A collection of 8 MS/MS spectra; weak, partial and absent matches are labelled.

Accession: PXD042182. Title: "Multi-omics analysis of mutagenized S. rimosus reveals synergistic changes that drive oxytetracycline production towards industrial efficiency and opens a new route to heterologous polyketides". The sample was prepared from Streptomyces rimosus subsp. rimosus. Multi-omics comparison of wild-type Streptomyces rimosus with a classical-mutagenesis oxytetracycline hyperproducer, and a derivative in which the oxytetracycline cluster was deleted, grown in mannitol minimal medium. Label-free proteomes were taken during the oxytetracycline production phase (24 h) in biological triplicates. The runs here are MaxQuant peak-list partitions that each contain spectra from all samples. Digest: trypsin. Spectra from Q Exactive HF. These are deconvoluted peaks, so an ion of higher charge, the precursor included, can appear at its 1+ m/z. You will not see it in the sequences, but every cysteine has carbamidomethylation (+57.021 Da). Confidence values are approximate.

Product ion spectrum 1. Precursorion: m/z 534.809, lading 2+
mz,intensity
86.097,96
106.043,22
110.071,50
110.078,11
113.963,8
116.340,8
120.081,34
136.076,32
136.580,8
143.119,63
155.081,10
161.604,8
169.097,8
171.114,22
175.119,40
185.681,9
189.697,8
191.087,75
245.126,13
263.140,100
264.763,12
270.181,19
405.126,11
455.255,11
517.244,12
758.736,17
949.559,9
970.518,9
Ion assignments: no assignments
Match: unassigned
Measured neutral mass: 1067.603 Da

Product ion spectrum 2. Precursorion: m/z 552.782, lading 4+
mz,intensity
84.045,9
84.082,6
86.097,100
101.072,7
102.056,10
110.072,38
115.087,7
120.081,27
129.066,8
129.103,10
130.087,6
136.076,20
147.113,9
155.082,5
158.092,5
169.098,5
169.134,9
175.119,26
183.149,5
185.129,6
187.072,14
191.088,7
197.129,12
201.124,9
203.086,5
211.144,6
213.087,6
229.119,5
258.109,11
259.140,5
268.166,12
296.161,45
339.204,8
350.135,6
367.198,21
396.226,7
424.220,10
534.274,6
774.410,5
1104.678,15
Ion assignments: no assignments
Match: unknown
Measured neutral mass: 2207.099 Da

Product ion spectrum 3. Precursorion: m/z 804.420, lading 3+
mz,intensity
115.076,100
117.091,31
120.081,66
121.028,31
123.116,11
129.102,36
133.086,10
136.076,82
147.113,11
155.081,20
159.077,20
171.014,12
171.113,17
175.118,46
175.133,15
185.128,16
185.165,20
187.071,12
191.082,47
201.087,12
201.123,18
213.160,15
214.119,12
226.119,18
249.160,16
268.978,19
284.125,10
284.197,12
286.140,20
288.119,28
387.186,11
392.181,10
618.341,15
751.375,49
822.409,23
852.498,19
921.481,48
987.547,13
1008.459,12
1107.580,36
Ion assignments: no assignments
Match: unassigned
Measured neutral mass: 2410.238 Da

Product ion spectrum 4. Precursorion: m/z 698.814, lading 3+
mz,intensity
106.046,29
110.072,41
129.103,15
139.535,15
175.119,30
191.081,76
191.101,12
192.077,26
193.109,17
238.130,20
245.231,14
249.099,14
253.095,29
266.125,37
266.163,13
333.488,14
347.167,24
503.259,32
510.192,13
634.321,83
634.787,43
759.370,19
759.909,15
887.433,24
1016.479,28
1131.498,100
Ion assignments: no assignments
Match: no peptide assigned
Measured neutral mass: 2093.420 Da

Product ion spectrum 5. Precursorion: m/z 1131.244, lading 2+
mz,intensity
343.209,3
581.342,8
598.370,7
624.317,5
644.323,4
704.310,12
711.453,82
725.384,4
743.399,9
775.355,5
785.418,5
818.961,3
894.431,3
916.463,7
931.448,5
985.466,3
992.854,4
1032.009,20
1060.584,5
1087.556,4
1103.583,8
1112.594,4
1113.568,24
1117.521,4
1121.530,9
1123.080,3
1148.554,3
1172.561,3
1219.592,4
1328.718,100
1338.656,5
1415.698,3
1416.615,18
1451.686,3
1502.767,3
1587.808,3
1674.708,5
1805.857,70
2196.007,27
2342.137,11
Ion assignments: no assignments
Match: unidentified
Measured neutral mass: 2260.473 Da

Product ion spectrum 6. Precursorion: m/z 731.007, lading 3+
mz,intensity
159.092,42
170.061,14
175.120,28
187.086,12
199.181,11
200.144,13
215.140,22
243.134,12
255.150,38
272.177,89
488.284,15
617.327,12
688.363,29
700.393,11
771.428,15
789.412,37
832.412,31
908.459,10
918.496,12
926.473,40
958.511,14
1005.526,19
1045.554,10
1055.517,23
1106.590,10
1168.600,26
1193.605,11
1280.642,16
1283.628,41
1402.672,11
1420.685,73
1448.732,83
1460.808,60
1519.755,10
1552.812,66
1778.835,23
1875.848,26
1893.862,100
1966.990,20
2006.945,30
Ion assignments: no assignments
Match: no reliable match
Measured neutral mass: 2189.999 Da

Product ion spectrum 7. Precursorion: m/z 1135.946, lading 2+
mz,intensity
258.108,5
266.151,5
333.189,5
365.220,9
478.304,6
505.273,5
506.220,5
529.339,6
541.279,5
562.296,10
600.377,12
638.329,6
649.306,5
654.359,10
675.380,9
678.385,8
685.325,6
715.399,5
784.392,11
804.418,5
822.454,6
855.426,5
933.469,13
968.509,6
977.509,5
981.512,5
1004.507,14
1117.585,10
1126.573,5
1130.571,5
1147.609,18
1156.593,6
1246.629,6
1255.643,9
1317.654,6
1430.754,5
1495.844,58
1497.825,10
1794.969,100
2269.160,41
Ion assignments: no assignments
Match: not identified
Measured neutral mass: 2269.877 Da

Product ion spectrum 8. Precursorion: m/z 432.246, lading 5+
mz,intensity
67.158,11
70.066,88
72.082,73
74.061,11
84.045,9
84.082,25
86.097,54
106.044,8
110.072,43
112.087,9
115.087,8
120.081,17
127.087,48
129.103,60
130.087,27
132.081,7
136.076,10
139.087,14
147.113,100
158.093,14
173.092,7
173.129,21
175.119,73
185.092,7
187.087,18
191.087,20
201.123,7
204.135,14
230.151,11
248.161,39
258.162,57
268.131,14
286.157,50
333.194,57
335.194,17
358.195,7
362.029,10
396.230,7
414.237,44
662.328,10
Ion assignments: no assignments
Match: unassigned
Measured neutral mass: 2156.194 Da